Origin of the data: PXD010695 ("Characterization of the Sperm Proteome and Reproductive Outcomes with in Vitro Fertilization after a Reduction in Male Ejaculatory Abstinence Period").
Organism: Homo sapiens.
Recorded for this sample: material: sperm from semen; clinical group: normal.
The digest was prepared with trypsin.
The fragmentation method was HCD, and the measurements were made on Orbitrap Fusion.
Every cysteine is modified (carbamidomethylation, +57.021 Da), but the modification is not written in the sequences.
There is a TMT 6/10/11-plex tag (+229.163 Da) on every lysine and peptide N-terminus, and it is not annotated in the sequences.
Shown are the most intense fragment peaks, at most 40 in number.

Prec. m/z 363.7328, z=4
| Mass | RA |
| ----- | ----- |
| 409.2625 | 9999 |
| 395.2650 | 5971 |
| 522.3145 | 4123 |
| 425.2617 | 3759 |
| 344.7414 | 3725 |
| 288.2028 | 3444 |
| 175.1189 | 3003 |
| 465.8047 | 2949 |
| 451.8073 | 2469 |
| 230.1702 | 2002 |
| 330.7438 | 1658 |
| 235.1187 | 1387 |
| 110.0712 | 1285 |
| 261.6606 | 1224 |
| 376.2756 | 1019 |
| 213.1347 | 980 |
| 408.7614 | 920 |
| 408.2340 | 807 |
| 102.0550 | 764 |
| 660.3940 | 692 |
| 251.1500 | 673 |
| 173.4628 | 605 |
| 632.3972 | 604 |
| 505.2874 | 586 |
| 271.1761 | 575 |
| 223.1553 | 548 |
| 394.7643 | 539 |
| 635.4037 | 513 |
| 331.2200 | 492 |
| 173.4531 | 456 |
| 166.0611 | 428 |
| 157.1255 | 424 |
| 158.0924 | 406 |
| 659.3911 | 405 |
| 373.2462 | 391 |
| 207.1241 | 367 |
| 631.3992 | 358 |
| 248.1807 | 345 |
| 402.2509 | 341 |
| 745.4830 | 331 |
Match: TKELPHLR
Match probability: 99%
Modifications: only the fixed ones
Molecular formula: C60[13C]8H116N16[15N]2O16
Precursor error: -0.3 ppm
Share of listed intensity explained: 71%
Bond coverage: 7 of 7
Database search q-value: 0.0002
From protein: Unconventional myosin-Va (MYO5A, Q9Y4I1)
Position in protein: 56-63
Assigned peaks:
* 102.06 = immonium E
* 110.07 = immonium H
* 158.09 = y1-NH3
* 175.12 = y1
* 207.12 = PH-CO internal
* 213.13 = y3^2+
* 223.16 = HL-CO internal
* 230.17 = tag ion
* 235.12 = PH internal
* 251.15 = HL internal
* 261.66 = y4^2+
* 271.18 = y2-NH3
* 288.20 = y2
* 331.22 = b1
* 344.74 = b2^2+
* 408.23 = y3-NH3
* 409.26 = b3^2+
* 425.26 = y3
* 465.80 = b4^2+
* 505.29 = y4-NH3
* 522.31 = y4
* 635.40 = y5